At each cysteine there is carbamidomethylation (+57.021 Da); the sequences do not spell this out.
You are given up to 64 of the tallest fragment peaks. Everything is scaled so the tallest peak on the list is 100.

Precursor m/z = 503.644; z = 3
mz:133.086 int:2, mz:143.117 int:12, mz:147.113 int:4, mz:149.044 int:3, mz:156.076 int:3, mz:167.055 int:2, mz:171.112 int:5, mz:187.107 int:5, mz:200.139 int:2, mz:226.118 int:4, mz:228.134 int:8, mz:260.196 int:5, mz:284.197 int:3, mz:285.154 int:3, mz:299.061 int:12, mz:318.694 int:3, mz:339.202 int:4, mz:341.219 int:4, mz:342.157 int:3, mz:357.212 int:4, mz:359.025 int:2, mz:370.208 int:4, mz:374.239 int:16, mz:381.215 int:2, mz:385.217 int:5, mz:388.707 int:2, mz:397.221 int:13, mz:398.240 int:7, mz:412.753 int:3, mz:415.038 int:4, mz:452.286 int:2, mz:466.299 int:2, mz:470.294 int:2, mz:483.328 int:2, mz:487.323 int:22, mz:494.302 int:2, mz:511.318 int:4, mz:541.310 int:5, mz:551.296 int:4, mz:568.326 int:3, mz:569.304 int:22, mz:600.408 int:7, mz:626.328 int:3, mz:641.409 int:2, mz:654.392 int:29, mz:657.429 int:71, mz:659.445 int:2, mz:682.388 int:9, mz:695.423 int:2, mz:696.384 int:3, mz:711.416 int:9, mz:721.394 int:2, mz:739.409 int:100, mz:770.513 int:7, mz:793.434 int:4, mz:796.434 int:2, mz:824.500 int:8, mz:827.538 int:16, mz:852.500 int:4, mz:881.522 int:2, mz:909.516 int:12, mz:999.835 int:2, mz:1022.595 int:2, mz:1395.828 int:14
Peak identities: 147.113 [y1 +K], 260.196 [y2 +L], 374.239 [y3 +N], 487.323 [y4 +I], 600.408 [y5 +L], 657.429 [y6 +G], 770.513 [y7 +I], 827.538 [y8 +G], 1395.828 [y13], 385.217 [b3 +IDR], 569.304 [b5 +PS], 285.154 [b5^2], 682.388 [b6 +I], 739.409 [b7 +G], 370.208 [b7^2], 852.500 [b8 +I], 909.516 [b9 +G], 1022.595 [b10 +L], 357.212 [y3-17], 470.294 [y4-17], 551.296 [b5-18], 721.394 [b7-18], 541.310 [a5], 654.392 [a6], 711.416 [a7], 824.500 [a8], 881.522 [a9], 143.117 [IG-28 internal], 171.112 [IG internal], 200.139 [IN-28 internal], 228.134 [IN internal], 284.197 [IGI internal], 341.219 [LIN internal], 398.240 [GLIN internal]
Peptide: IDRPSIGIGLINLK, confident, 99%
Intensity explained: 81%
Bonds covered: 11 of 13
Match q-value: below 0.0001
Order not shown by the fragments: D2-R3, P4-S5

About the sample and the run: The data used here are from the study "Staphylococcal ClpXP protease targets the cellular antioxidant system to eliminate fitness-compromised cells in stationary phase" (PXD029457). The origin of the sample is Staphylococcus aureus. The protein sample was treated with trypsin for digestion. For these measurements the instrument was Orbitrap Fusion Lumos.